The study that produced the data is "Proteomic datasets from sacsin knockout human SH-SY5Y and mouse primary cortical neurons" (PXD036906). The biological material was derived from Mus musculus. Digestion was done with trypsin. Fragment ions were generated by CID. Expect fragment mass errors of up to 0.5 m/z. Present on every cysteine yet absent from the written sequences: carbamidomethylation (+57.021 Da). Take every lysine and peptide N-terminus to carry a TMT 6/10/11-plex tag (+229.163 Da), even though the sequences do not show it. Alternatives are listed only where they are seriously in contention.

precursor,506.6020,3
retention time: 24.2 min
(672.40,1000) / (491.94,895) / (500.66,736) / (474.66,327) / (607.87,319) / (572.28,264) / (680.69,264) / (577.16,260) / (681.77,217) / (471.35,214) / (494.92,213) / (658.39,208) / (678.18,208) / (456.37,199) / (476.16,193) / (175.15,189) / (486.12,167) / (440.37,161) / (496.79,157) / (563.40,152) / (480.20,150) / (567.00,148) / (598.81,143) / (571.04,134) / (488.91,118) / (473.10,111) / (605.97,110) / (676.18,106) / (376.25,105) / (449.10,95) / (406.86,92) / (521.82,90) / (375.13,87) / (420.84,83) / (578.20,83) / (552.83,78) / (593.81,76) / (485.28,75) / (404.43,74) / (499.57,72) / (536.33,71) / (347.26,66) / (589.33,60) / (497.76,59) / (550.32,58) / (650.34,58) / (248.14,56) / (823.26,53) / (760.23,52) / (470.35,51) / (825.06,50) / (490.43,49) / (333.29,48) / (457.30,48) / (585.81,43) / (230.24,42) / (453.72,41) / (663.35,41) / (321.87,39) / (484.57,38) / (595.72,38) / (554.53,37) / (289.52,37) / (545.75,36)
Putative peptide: RGYSFTTTAER 99%
Monoisotopic mass: 1516.7837 Da; Precursor error: +0.3 ppm; Matched intensity: 45%; Bonds covered: 7 of 10; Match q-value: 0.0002; Observed mass: 1516.784 Da; Specificity: one end was not made by the enzyme; Order not fixed by the main ion series: G2-F5
Ions assigned: b10(2+) (672.40) | precursor-18(3+) (500.66) | b9(2+) (607.87) | b8(2+) (572.28) | y5 (577.16) | b6(2+) (471.35) | y6 (678.18) | y4 (476.16) | y1 (175.15) | b8-18(2+) (563.40) | y10(2+) (567.00) | b9-18(2+) (598.81) | b4-17 (676.18) | b7(2+) (521.82) | y3 (375.13) | b5(2+) (420.84) | b3-17 (589.33)